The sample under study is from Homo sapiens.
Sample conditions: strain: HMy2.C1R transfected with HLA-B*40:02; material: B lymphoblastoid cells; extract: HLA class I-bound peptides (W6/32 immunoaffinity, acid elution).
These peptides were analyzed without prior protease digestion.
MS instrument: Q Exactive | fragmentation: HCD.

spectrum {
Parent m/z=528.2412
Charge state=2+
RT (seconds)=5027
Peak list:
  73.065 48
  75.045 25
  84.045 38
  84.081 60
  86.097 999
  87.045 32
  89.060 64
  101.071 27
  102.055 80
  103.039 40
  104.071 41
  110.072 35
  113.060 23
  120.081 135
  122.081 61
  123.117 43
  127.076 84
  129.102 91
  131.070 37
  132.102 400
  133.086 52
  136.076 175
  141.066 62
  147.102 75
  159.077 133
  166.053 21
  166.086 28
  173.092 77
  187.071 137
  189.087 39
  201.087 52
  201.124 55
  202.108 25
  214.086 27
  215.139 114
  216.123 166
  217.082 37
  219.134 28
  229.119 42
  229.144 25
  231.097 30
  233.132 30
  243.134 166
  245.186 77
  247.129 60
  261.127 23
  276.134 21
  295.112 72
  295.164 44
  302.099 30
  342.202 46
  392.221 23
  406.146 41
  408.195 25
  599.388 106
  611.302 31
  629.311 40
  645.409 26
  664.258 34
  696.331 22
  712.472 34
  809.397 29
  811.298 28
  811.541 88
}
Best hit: GEDSQFM(ox)IL
Probability: 99%
Mods: oxidation on M7; Calculated monoisotopic mass: 1054.4641 Da; Precursor mass error: +3.5 ppm; Backbone bonds with an ion: 5 of 8; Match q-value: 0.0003; Precursor neutral mass: 1054.468 Da; Order taken from the database: G1-E2, S4-F6
Peak labels: 86.097 imm L/I, 132.102 y1, 187.071 b2, 120.081 imm F, 159.077 a2, 102.055 imm E, 245.186 y2, 295.112 FM(ox) internal, 84.045 imm E-H2O, 664.258 b6, 233.132 M(ox)I-CO internal, 302.099 b3, 811.298 b7, 101.071 imm Q, 408.195 FM(ox)I internal, 392.221 y3, 261.127 M(ox)I internal, 276.134 QF internal